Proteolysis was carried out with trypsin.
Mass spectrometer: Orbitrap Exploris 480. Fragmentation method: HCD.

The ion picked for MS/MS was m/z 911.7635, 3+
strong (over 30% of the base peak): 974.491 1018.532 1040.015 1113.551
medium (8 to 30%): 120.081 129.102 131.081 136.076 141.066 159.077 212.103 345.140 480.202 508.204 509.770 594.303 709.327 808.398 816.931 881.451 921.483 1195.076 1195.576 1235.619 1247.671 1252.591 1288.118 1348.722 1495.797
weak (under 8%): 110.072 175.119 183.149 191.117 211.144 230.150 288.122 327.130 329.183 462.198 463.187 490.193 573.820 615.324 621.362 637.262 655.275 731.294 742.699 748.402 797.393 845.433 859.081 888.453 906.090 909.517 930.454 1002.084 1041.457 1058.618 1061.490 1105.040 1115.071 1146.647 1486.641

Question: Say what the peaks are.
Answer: 175.12 y1 +R, 594.30 y5, 709.33 y6 +D, 808.40 y7 +V, 921.48 y8 +L, 1018.53 y9 +P, 509.77 y9++, 573.82 y10++ +K, 1247.67 y11 +T, 1348.72 y12 +T, 1495.80 y13 +F, 748.40 y13++, 816.93 y14++ +H, 881.45 y15++ +E, 974.49 y16++ +W, 1040.02 y17++ +M, 1113.55 y18++ +F, 1195.08 y19++ +Y, 1252.59 y20++ +D, 1288.12 y21++ +A, 859.08 y21+++, 159.08 b2 +GT, 345.14 b4 +AD, 508.20 b5 +Y, 655.28 b6 +F, 1105.04 y18-NH3++, 141.07 b2-H2O, 212.10 b3-H2O, 327.13 b4-H2O, 490.19 b5-H2O, 637.26 b6-H2O, 1061.49 b18-H2O++, 131.08 a2, 906.09 parent-NH3+++, 183.15 internal-PL-CO, 211.14 internal-PL, 230.15 internal-TK, 288.12 internal-TAD, 110.07 Imm-H, 120.08 Imm-F, 136.08 Imm-Y, 1195.58 y19++ isotope

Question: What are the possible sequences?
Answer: {"GTADYFMWEHFTTKPLVDNGTFR": "99%"}